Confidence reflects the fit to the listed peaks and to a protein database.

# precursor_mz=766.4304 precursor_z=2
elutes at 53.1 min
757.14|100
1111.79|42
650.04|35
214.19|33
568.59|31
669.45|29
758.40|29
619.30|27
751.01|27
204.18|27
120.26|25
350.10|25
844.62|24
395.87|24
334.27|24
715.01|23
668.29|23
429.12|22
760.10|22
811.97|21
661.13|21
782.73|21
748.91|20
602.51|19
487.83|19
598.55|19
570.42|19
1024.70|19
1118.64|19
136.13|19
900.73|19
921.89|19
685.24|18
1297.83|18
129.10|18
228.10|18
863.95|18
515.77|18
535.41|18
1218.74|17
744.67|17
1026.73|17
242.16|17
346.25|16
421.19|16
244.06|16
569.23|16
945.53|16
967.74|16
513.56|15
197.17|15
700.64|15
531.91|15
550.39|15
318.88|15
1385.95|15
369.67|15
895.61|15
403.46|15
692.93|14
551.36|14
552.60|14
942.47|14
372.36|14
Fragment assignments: 570.42 -> y5, 669.45 -> y6, 782.73 -> y7, 895.61 -> y8, 1024.70 -> y9, 1111.79 -> y10, 1297.83 -> y12, 692.93 -> y13++, 350.10 -> b3, 421.19 -> b4, 1118.64 -> b10, 1385.95 -> b13, 129.10 -> y1-H2O, 619.30 -> b6-H2O, 757.14 -> precursor-H2O++
Proposed sequence: FSDASELLVRPAVK (almost certain, 99%)
Precursor error: +3.7 ppm; Intensity explained: 29%; Backbone bonds with an ion: 11 of 13

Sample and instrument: The analysed material came from Methylorubrum extorquens PA1. Sample details: strain: PA1; material: bacterial cells; setting: in planta (Arabidopsis thaliana phyllosphere). The proteins underwent trypsin digestion. Instrument: Orbitrap Fusion; fragmentation: HCD. MS2 resolution: low (0.5 m/z tolerance).